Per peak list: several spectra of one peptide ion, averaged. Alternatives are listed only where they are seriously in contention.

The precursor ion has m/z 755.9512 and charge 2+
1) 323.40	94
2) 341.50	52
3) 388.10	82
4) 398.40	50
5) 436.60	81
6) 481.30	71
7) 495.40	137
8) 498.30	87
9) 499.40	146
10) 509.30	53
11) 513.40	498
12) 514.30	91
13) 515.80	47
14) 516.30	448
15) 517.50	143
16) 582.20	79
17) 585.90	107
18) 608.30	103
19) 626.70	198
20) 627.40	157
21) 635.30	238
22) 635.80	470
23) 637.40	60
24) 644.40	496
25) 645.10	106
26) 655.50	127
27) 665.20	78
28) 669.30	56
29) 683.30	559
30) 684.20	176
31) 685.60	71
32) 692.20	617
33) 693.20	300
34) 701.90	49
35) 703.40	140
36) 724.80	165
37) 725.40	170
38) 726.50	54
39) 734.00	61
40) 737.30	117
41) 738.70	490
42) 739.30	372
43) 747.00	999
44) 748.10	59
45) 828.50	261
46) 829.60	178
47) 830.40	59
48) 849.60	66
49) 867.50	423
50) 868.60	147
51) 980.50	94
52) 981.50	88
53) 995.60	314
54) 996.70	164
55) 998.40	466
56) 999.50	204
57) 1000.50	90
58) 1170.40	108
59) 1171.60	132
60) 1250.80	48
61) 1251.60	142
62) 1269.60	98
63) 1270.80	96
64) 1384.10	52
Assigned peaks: {"398.40": "b(4)", "495.40": "b(5)-H2O", "498.30": "y(5)-H2O or b(10)++", "513.40": "b(5)", "514.30": "b(5) isotope", "516.30": "y(5)", "585.90": "y(12)++", "627.40": "y(6)-NH3", "635.80": "y(13)++", "644.40": "y(6)", "683.30": "b(7) or b(14)++", "692.20": "y(14)++", "747.00": "precursor-H2O++", "828.50": "y(8)", "829.60": "y(8) isotope", "849.60": "b(9)-H2O", "867.50": "b(9)", "868.60": "b(9) isotope", "980.50": "y(10)-H2O", "995.60": "b(10)", "996.70": "b(10) isotope", "998.40": "y(10)", "999.50": "y(10) isotope", "1250.80": "b(13)", "1251.60": "y(13)-H2O", "1269.60": "y(13)"}
Proposed peptide: KIVGDGIAIKPTGNK [0.99]
Modified residues: none
Explained intensity: 61%
Backbone bonds with an ion: 9 of 14
Protein match: PTS system glucose-specific EIIA component (crr, P69783)
Position in protein: 45-59
Protein's organism: Escherichia coli
Order not fixed by the main ion series: G6-I7, A8-I9, P11-G13, N14-K15

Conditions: The biological source of the sample is Escherichia coli. Fragmentation technique: CID. Fragment m/z values are accurate only to about 0.5.